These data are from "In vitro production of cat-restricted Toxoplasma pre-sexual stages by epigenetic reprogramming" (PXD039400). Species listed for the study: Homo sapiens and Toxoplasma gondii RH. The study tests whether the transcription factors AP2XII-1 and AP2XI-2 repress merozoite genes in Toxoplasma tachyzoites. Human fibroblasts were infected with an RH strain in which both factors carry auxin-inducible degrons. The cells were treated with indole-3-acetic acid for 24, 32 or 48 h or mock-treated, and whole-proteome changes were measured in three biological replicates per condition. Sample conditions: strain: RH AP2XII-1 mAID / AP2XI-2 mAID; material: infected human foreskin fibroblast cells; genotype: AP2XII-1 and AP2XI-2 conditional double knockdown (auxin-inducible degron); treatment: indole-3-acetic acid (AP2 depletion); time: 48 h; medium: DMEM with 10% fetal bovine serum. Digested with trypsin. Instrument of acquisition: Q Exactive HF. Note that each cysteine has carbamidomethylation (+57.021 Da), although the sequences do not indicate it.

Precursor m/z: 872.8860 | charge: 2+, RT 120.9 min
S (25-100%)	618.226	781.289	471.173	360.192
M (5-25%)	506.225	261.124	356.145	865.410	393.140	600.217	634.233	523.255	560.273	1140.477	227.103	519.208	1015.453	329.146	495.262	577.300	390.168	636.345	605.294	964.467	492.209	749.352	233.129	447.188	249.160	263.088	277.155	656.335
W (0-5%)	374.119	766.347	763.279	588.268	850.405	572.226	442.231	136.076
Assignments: {"618.226": "y5", "781.289": "y6", "471.173": "int. PEED", "360.192": "int. VPY", "506.225": "b4", "261.124": "int. PY", "356.145": "int. PEE", "865.410": "b7", "393.140": "int. YND", "600.217": "y5-H2O", "523.255": "int. PYVY", "1140.477": "y9", "227.103": "int. PE", "519.208": "int. YPEE", "329.146": "int. NDV", "577.300": "a5", "390.168": "int. YPE", "605.294": "b5", "492.209": "int. YNDV", "749.352": "int. PYVYPE", "233.129": "int. PY-CO", "249.160": "a2", "263.088": "y2", "277.155": "b2", "374.119": "y3-H2O", "763.279": "y6-H2O", "588.268": "b5-NH3", "136.076": "immonium Y"}
Putative peptide: LYNDVPYVYPEEDE (near certain, 99%)
PTMs: none | Theoretical neutral mass: 1743.7516 Da | Precursor error: +3.4 ppm | Intensity explained: 84% | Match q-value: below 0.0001 | Source protein: Ubiquinol-cytochrome C family reductase UQCRX/QCR9-like protein (BN1205_047565, A0A125YZ24) | Protein's organism: Toxoplasma gondii | Stretches of unproven order: L1-Y2, N3-D4, P6-Y7, P10-E12, D13-E14